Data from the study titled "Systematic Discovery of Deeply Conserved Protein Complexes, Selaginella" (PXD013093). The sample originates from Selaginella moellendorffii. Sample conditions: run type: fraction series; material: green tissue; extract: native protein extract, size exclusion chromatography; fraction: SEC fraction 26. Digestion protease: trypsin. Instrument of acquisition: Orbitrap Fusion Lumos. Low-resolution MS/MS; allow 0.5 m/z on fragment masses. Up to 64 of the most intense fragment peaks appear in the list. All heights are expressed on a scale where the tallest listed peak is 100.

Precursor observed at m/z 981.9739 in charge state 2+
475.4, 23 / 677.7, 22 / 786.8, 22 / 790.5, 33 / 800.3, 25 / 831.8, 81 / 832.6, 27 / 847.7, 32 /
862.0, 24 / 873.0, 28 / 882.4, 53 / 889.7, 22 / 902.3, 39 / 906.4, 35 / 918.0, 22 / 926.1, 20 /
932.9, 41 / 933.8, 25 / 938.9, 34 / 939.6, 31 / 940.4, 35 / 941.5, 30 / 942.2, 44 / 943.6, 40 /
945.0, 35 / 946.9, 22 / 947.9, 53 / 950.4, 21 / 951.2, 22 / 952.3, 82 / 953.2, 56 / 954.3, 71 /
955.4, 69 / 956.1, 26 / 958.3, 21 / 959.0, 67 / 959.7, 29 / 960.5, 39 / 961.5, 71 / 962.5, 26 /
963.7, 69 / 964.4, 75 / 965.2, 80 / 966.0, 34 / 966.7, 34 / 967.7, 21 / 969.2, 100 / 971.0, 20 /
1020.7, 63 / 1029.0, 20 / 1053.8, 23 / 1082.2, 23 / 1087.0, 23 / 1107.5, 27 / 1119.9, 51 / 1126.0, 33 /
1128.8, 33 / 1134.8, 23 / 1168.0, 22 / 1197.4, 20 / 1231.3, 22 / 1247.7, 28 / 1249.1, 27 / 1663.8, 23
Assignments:
* 831.8 = y14(2+)
* 1020.7 = y8
* 882.4 = y15(2+)
* 1119.9 = y9
* 943.6 = b9
* 790.5 = y6
* 1247.7 = y10
* 873.0 = y15-18(2+)
* 475.4 = y3
Proposed peptide: ISTPSDDKVTESVEHYR, probability 90%
PTMs: none
Monoisotopic mass: 1961.9330 Da
Matched intensity: 17%
From protein: glutathione transferase (SELMODRAFT_168022, D8R5F0)
Protein positions: 204-220
Protein's organism: Selaginella moellendorffii
Observed mass: 1961.933 Da
Order taken from the database: I1-S2, P4-D7, T10-E11, S12-E14, H15-R17